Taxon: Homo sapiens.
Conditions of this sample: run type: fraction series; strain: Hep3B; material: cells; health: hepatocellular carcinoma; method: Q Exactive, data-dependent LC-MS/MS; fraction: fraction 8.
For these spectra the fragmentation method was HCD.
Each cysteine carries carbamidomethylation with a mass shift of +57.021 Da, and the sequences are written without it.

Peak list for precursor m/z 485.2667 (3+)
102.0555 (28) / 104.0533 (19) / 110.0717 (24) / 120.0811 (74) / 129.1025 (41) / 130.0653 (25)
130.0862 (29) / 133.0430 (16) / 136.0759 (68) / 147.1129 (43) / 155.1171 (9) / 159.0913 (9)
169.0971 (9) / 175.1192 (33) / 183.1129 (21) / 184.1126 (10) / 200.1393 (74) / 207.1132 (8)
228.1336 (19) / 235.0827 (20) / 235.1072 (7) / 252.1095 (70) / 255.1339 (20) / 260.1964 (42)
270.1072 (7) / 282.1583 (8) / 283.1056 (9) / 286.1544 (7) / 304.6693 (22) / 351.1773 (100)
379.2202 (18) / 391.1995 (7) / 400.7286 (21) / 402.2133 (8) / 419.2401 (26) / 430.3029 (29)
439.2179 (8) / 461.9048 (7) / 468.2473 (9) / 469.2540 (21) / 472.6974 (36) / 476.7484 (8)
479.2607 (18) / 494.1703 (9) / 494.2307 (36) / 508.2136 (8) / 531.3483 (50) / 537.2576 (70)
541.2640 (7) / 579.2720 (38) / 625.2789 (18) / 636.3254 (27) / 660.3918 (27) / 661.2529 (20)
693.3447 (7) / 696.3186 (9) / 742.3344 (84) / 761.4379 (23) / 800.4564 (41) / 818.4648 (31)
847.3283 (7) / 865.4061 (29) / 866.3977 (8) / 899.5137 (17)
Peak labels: y(1) 147.11, y(2) 260.20, y(4) 430.30, y(5) 531.35, y(6) 660.39, y(7) 761.44, y(8) 818.46, b(2) 252.11, b(3) 351.18, b(4) 537.26, b(5) 636.33, b(6) 693.34, y(1)-18 129.10, y(1)-17 130.09, y(8)-18 800.46, y(8)-18^2+ 400.73, y(9)-18 899.51, b(2)-17 235.08, prec-18^3+ 479.26, VW internal 286.15, immonium E 102.06, immonium H 110.07, immonium W 159.09
Assignment: NHVWVGTETGILK, secure, 99%
Modifications: none; Calculated monoisotopic mass: 1452.7725 Da; Error: +4.0 ppm; Explained intensity: 47%; From protein: WD repeat-containing protein 74 (WDR74, Q6RFH5); Species: Homo sapiens